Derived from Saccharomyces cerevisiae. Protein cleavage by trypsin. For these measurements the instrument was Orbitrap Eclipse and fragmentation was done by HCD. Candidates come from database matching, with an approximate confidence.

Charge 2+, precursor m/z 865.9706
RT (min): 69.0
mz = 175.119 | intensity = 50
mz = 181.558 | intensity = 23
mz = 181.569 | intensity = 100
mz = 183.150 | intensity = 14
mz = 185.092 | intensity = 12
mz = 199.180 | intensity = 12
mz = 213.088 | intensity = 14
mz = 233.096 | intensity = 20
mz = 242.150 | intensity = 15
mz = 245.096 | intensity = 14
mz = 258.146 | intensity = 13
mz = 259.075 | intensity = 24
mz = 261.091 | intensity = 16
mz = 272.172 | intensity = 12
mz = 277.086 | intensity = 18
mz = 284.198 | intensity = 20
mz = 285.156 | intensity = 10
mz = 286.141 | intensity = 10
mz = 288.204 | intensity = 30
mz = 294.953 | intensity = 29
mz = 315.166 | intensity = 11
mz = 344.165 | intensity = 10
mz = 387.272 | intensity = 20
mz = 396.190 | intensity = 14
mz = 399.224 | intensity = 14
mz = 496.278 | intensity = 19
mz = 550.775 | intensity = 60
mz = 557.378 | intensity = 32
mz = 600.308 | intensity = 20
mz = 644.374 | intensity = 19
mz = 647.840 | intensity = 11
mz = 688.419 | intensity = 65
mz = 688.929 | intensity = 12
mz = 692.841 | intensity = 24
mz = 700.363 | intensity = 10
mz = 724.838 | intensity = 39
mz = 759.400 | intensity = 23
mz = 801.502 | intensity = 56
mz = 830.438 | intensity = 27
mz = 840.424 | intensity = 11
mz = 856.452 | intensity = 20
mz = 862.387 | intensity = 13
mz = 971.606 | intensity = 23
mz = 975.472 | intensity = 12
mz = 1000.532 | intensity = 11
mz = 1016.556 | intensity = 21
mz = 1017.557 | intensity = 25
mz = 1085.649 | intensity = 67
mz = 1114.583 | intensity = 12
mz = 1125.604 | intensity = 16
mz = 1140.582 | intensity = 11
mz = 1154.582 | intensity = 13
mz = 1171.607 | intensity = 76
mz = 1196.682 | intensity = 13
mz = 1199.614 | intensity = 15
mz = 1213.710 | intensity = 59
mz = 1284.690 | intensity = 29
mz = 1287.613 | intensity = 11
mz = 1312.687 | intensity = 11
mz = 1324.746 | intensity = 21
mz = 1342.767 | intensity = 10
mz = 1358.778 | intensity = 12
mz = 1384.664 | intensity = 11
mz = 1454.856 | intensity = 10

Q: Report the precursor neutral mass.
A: In daltons, 1729.927, from (m/z − 1.00728) × 2.

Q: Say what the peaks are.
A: 175.119 [y1] | 288.204 [y2] | 387.272 [y3] | 557.378 [y4] | 688.419 [y5] | 801.502 [y6] | 971.606 [y7] | 1085.649 [y8] | 1213.710 [y9] | 1454.856 [y11] | 277.086 [b2] | 1196.682 [y9-NH3] | 1324.746 [y10-NH3] | 213.088 [b2-CH4SO] | 259.075 [b2-H2O]

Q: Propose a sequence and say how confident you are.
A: EM(ox)LQQNK(ac)IMK(ac)VIR
Assignment confidence: 90%

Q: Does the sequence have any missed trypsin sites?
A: The peptide contains none.